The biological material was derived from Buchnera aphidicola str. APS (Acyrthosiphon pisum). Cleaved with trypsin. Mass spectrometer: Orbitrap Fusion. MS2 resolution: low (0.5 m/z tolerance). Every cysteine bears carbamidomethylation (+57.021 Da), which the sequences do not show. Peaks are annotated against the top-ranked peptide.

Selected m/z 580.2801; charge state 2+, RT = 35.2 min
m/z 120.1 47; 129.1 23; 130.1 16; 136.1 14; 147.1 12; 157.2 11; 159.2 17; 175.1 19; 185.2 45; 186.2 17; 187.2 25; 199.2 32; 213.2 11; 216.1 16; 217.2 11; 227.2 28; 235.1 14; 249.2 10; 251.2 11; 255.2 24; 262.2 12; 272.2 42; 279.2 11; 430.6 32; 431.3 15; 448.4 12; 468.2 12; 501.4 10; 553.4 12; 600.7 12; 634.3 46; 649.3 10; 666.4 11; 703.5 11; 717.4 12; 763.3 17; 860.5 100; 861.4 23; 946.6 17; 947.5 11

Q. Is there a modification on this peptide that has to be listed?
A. None.

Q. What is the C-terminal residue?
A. R (arginine).

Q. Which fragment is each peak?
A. y1-H2O (157.2), y1 (175.1), y2 (262.2), a2 (272.2), y7++ (430.6), y5 (634.3), y6 (763.3), y7 (860.5), y7 iso1 (861.4)

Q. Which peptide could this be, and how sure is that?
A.
1. WIPEWGESR [99%]

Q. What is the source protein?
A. Isoleucine--tRNA ligase (ileS, P57249), residues 445 to 453.

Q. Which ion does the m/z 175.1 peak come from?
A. The peak at m/z 175.1 is assigned to y1, which represents the last residue (R), charge 1+.

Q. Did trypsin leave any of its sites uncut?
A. The peptide contains none.